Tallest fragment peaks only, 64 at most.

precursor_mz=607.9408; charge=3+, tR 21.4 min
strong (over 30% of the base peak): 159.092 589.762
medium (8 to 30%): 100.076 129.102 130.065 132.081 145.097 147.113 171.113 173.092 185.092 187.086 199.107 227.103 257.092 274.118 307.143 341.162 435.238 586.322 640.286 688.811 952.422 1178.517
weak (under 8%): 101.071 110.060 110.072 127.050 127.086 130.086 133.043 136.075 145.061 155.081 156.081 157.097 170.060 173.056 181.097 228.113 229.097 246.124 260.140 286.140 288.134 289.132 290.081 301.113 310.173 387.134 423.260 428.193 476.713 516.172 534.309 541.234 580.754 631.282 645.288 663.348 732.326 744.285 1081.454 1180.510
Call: ATWSPTPEC[Carbamidomethyl]EEVKC[Carbamidomethyl]K (near certain)
Modifications: carbamidomethylation on C9 and carbamidomethylation on C14
Calculated mass: 1820.8073 Da
Mass error: -3.7 ppm
Intensity explained: 77%
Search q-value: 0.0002
Taxon: Salmo salar
Observed mass: 1820.801 Da
Order not fixed by the main ion series: A1-T2, C9-E10
Assignments:
147.113 y1 +K
307.143 y2 +C[Carbamidomethyl]
435.238 y3 +K
534.309 y4 +V
663.348 y5 +E
952.422 y7 +C[Carbamidomethyl]E
476.713 y7²⁺
1081.454 y8 +E
541.234 y8²⁺
1178.517 y9 +P
589.762 y9²⁺
640.286 y10²⁺ +T
688.811 y11²⁺ +P
732.326 y12²⁺ +S
173.092 b2 +AT
129.102 y1-H2O
130.086 y1-NH3
289.132 y2-H2O
580.754 y9-H2O²⁺
631.282 y10-H2O²⁺
155.081 b2-H2O
341.162 b3-H2O
428.193 b4-H2O
145.097 a2
157.097 internal-SP-CO
171.113 internal-PT-CO
181.097 internal-PT-H2O
185.092 internal-SP
199.107 internal-PT
227.103 internal-PE
246.124 internal-WS-CO
260.140 internal-TW-CO
274.118 internal-WS
286.140 internal-SPT
288.134 internal-TW
290.081 internal-EC[Carbamidomethyl]
387.134 internal-PEC[Carbamidomethyl]
516.172 internal-PEC[Carbamidomethyl]E
744.285 internal-PEC[Carbamidomethyl]EEV
133.043 imm C(cam)
159.092 imm W

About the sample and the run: The sample comes from Salmo salar. Recorded for this sample: material: blood serum. Digestion: trypsin. Which instrument and fragmentation? Q Exactive and HCD.